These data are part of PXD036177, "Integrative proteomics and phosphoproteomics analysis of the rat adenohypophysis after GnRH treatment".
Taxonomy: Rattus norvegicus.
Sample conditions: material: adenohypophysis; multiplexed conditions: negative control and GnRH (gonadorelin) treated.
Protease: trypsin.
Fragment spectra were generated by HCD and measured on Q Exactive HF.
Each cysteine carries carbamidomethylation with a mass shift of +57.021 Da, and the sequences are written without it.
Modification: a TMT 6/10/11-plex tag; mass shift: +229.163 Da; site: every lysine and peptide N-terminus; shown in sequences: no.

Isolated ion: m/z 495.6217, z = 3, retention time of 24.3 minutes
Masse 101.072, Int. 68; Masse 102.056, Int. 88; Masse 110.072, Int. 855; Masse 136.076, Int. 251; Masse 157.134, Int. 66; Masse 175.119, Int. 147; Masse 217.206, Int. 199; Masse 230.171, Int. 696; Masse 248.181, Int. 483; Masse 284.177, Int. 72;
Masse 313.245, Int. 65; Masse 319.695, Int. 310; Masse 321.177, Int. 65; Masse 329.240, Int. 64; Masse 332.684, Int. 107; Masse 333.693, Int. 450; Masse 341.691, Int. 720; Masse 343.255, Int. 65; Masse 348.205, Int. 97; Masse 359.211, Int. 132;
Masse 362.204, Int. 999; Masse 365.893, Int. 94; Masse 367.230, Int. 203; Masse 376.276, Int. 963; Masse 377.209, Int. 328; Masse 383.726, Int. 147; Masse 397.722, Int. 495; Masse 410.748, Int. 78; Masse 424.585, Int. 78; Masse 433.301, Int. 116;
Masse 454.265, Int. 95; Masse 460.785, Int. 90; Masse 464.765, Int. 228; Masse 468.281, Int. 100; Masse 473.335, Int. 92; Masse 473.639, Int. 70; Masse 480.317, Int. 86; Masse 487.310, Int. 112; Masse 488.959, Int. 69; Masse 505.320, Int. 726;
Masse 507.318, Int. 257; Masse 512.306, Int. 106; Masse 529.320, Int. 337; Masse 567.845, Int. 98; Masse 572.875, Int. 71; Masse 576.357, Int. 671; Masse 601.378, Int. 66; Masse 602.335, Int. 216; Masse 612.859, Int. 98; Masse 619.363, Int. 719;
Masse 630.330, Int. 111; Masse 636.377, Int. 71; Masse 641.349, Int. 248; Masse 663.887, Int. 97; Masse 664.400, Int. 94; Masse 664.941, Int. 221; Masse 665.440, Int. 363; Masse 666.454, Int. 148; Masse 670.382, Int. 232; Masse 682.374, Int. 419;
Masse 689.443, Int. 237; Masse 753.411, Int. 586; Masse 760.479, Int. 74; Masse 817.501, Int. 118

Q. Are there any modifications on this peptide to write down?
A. None to report.

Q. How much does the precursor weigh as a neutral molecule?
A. 1483.843 Da, which is the difference m/z − 1.00728 multiplied by 3.

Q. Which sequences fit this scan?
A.
1. HLSDAINEK - 0.99

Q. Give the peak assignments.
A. {"376.276": "y1", "110.072": "imm. H", "505.320": "y2", "341.691": "b4 2+", "619.363": "y3", "230.171": "intact tag", "753.411": "b5", "682.374": "b4", "377.209": "b5 2+", "602.335": "y3-NH3", "367.230": "b1", "487.310": "y2-H2O", "332.684": "b4-H2O 2+", "102.056": "imm. E", "480.317": "b2", "284.177": "b3 2+"}
Looks chimeric with: ELGHGALAEK [z=3] - b3 529.320, y3 576.357, y4 689.443, y5 760.479, y6 817.501